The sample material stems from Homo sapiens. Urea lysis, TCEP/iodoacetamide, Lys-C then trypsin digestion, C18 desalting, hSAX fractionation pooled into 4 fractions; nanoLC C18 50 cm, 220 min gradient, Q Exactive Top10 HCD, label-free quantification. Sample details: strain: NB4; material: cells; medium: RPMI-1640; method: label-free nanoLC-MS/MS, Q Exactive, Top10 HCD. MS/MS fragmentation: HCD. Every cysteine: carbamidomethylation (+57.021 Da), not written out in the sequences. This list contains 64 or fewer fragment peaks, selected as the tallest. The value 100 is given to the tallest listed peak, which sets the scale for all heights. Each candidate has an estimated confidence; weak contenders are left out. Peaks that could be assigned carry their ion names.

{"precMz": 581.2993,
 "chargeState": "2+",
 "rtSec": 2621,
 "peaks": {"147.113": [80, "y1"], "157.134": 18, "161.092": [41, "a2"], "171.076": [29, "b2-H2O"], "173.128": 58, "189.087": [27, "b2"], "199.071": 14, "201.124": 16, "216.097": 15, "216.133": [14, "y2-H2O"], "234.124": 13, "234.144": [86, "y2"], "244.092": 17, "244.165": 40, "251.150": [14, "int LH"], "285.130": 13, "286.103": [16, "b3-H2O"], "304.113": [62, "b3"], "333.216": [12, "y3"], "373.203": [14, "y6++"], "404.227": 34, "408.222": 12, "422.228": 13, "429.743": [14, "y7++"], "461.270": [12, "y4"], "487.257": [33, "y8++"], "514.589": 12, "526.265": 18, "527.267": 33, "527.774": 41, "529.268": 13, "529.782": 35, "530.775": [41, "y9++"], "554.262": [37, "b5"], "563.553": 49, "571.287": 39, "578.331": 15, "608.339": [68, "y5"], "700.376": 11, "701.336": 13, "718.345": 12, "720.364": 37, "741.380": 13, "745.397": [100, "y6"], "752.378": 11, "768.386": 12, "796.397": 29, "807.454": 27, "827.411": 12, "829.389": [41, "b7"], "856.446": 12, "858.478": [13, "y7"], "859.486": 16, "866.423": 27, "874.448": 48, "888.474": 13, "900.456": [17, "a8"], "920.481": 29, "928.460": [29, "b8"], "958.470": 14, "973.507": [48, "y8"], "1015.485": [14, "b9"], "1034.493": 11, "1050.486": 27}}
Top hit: TSDLHFQVSK
P(correct): 0.99
Chemical formula: C51H80N14O17
Calculated monoisotopic mass: 1160.5826 Da
Precursor mass error: +1.3 ppm
Cleavages seen: 9 of 9
Protein match: Heterogeneous nuclear ribonucleoprotein U-like protein 2 (HNRNPUL2, Q1KMD3)
Protein positions: 252-261
Species: Homo sapiens
Precursor neutral mass: 1160.584 Da
Order not shown by the fragments: none